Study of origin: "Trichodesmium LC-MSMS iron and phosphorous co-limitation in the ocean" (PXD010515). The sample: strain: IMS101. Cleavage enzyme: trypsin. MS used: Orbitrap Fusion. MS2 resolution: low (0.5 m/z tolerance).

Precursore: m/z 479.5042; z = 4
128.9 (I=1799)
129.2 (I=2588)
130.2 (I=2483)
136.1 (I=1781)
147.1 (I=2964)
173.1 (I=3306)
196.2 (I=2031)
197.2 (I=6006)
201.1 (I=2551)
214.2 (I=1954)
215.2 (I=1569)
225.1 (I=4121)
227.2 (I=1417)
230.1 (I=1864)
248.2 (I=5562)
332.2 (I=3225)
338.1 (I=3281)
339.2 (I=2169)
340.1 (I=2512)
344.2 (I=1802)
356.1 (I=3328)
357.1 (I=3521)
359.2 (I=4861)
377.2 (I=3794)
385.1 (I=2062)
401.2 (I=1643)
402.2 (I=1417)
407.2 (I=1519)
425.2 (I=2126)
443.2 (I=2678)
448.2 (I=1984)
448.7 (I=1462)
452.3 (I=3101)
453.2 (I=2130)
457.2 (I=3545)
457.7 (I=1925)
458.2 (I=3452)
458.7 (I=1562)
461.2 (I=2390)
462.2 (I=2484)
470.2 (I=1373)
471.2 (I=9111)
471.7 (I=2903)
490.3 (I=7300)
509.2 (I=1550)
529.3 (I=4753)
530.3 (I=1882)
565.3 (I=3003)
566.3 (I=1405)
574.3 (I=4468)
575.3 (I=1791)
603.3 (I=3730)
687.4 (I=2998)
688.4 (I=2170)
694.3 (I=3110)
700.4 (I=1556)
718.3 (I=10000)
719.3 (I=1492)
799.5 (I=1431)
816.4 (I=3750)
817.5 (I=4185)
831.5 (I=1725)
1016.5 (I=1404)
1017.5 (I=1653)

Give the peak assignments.
147.1 → y1 +K
332.2 → y3 +GK
461.2 → y4 +E
574.3 → y5 +L
687.4 → y6 +L
344.2 → y6^2
816.4 → y7 +E
1016.5 → y9 +SL
509.2 → y9^2
356.1 → b3 +MSH
443.2 → y4-18
799.5 → y7-17
201.1 → b2-18
338.1 → b3-18
575.3 → y5 M+1

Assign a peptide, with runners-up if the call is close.
MSHISTGGGASLELLEGKK - 99%

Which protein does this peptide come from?
Phosphoglycerate kinase (pgk, Q10Z46), residues 370 to 388.